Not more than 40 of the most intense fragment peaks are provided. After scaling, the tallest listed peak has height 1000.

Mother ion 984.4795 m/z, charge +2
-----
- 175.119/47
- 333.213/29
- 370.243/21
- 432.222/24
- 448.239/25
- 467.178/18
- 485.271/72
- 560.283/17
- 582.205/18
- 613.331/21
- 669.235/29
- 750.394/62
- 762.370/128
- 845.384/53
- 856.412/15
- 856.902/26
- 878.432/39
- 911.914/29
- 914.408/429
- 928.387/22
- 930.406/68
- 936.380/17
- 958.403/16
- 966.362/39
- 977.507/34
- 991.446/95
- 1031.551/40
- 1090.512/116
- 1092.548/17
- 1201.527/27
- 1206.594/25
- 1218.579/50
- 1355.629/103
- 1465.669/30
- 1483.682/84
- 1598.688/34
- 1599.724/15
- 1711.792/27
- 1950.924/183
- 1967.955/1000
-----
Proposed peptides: {"KQIDQHQVNDTTQQER": "secure, 99%"}
Molecular formula: C79H130N28O31
Theoretical neutral mass: 1966.9457 Da
Mass error: -0.6 ppm
Backbone bonds with an ion: 11 of 15
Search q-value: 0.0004
Taxon: Saccharomyces cerevisiae
Observed mass: 1966.944 Da
Peak assignments:
m/z 175.119: y1
m/z 370.243: b3
m/z 432.222: y3
m/z 485.271: b4
m/z 560.283: y4
m/z 613.331: b5
m/z 750.394: b6
m/z 762.370: y6
m/z 856.412: y14++
m/z 878.432: b7
m/z 911.914: y15-NH3++
m/z 977.507: b8
m/z 991.446: y8
m/z 1090.512: y9
m/z 1201.527: y10-NH3
m/z 1206.594: b10
m/z 1218.579: y10
m/z 1355.629: y11
m/z 1465.669: y12-H2O
m/z 1483.682: y12
m/z 1598.688: y13
m/z 1711.792: y14
m/z 1967.955: parent

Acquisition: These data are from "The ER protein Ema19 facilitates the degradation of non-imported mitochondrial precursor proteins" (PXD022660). Organisms in this study: Chlamydomonas reinhardtii and Saccharomyces cerevisiae. The sample: material: cell lysate; medium: full medium with 2% glucose; extract: GFP-Trap co-immunoprecipitation, on-bead tryptic digest. Protease for the digest: trypsin. Tandem mass spectra were obtained on Q Exactive HF. Multiply charged fragments may be listed at their singly charged m/z, since the data were charge-deconvoluted.